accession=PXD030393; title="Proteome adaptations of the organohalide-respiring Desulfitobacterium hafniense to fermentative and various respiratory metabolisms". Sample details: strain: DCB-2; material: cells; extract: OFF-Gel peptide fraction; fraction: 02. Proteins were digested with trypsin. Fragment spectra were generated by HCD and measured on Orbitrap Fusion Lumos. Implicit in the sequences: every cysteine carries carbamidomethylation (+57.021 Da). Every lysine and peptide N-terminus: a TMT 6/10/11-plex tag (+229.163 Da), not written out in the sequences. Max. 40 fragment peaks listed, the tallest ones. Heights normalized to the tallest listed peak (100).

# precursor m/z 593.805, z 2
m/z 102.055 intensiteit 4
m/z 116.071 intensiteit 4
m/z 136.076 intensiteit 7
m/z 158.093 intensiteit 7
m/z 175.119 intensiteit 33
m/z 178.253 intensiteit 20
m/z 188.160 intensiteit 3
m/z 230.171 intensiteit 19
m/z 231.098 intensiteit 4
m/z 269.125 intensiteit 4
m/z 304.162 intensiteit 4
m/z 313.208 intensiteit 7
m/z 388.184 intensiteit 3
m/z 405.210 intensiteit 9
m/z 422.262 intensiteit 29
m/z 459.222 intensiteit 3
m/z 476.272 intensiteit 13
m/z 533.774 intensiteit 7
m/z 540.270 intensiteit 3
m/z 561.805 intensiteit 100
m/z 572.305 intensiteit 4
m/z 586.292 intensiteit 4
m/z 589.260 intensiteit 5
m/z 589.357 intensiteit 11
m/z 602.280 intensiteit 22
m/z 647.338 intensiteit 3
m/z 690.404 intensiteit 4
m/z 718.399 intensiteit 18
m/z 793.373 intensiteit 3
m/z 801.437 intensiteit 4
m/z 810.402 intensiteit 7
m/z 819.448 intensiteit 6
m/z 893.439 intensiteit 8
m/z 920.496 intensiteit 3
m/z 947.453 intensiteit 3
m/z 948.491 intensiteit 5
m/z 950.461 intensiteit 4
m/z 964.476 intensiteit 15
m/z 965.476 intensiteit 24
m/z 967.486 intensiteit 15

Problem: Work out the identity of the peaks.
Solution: 175.119 (y1), 304.162 (y2), 405.210 (y3), 647.338 (y5), 810.402 (y6), 540.270 (b2), 158.093 (y1-NH3), 388.184 (y3-NH3), 793.373 (y6-NH3), 476.272 (b2-CH4SO), 589.357 (b3-CH4SO), 718.399 (b4-CH4SO), 819.448 (b5-CH4SO), 948.491 (b6-CH4SO), 561.805 (p-CH4SO²⁺), 102.055 (imm(E)), 136.076 (imm(Y)), 230.171 (tag ion)

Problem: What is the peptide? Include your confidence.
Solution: M(+15.99)YIETER, firm